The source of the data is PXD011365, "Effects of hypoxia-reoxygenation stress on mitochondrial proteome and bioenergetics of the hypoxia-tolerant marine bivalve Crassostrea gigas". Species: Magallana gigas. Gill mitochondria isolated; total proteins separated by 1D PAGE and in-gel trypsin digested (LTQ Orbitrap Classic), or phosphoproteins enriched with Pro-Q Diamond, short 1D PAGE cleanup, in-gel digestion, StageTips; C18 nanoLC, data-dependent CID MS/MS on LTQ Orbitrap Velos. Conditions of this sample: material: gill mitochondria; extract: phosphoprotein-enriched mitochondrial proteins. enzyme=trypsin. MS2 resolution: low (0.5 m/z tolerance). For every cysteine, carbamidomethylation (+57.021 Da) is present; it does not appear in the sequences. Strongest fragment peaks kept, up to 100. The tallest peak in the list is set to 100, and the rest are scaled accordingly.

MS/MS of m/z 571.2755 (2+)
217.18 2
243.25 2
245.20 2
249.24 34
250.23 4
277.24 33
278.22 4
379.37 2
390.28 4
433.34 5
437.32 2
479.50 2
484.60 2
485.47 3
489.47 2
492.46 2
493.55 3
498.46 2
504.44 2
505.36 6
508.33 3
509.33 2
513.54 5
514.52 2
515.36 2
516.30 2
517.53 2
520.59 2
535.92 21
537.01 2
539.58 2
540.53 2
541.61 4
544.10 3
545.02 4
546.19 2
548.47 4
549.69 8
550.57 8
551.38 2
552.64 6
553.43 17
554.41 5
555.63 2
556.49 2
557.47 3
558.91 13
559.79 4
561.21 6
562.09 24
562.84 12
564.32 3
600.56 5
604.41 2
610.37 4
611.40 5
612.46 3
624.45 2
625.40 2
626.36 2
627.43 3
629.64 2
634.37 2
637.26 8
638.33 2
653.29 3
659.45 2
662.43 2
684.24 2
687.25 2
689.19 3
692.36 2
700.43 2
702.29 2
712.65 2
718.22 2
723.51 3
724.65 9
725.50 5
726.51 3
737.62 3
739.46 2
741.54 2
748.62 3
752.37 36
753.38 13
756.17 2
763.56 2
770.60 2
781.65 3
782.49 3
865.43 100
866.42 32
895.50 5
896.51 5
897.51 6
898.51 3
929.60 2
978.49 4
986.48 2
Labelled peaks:
865.43	y7
752.37	y6
249.24	a2
277.24	b2
866.42	y7 isotope
562.09	p-H2O^2+
753.38	y6 isotope
637.26	y5
505.36	b4
278.22	y2
390.28	b3
978.49	y8
508.33	y4
638.33	y5 isotope
Suggested sequence: YLIDEETMK [very high, 99%]
Elemental formula: C50H80N10O18S
Calculated monoisotopic mass: 1140.5373 Da
Explained intensity: 50%
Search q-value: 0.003
Protein match: 14-3-3 protein zeta (CGI_10014966, K1P9N7)
Residues: 106-114
Species: Magallana gigas